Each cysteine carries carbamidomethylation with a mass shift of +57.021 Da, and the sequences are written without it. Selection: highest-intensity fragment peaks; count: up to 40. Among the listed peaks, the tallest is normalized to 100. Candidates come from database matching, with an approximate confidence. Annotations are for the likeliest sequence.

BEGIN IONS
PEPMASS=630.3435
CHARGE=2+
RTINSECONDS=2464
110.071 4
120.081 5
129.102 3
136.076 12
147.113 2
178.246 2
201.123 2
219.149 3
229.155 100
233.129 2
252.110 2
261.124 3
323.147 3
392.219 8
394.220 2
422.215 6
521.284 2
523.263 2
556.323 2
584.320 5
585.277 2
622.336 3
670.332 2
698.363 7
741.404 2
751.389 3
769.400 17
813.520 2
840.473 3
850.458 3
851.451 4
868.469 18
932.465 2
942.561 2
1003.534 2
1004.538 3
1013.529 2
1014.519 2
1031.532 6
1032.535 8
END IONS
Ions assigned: 110.071 is immonium H, 120.081 is immonium F, 136.076 is immonium Y, 201.123 is int TV, 219.149 is a2, 229.155 is y2, 233.129 is int YP-CO, 252.110 is int HN, 261.124 is int YP, 323.147 is int HNA, 392.219 is y3, 422.215 is int VHNA, 556.323 is a5, 584.320 is b5, 698.363 is b6, 741.404 is a7, 751.389 is b7-H2O, 769.400 is b7, 840.473 is a8, 850.458 is b8-H2O, 868.469 is b8, 1003.534 is a9, 1031.532 is b9, 1032.535 is b9+i
Proposed peptide: VFTVHNAVYPL (98%)
Elemental formula: C61H90N14O15; Calculated monoisotopic mass: 1258.6710 Da; Precursor mass error: +1.1 ppm; Explained intensity: 86%; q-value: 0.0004; Precursor neutral mass: 1258.672 Da

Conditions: Source organism: Prevotella intermedia ATCC 25611 = DSM 20706. Recorded for this sample: strain: ATCC 25611. The proteins had been digested by trypsin. The instrument was Orbitrap Fusion Lumos, and the fragmentation method was HCD.